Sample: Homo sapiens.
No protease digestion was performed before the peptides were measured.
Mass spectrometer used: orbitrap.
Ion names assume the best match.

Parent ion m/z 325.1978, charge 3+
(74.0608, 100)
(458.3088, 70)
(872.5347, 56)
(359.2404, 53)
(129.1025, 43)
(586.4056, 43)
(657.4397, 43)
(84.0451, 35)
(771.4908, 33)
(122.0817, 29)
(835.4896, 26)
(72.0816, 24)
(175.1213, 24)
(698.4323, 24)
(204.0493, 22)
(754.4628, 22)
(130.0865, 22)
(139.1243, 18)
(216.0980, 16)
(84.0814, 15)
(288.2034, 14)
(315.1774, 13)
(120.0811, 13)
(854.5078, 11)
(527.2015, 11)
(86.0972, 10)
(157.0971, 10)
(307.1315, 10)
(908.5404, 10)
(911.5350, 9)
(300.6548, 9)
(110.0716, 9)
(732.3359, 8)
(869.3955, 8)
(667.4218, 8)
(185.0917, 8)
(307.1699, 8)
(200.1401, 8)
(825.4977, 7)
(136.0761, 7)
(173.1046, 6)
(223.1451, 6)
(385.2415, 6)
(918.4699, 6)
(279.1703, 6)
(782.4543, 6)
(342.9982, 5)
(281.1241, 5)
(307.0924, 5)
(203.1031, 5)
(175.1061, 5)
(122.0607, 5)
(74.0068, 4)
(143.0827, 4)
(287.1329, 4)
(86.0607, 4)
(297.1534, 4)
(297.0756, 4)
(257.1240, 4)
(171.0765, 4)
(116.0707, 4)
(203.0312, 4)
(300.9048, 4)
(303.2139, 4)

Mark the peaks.
  72.08 imm(V)
  74.06 a1
  84.08 imm(K-17)
  86.10 imm(L/I)
  175.11 a2
  175.12 y1
  185.09 b2-18
  200.14 internal AK
  203.10 b2
  216.10 internal TN
  287.13 internal TNA
  288.20 y2
  359.24 y3
  458.31 y4
  586.41 y5
  657.44 y6
  754.46 y7-17
  771.49 y7
  872.53 y8

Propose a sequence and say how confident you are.
TTNAKVALR
Match confidence: very high

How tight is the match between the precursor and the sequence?
By calculation the m/z is 325.1978, which means an error of -0.1 ppm.

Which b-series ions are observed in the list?
b2.

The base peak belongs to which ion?
The peak at m/z 74.0608 is a1: the first residue (T), charge 1+, minus CO.

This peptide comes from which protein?
Acetyl-CoA carboxylase 1 (ACACA, Q13085), residues 1072 to 1080.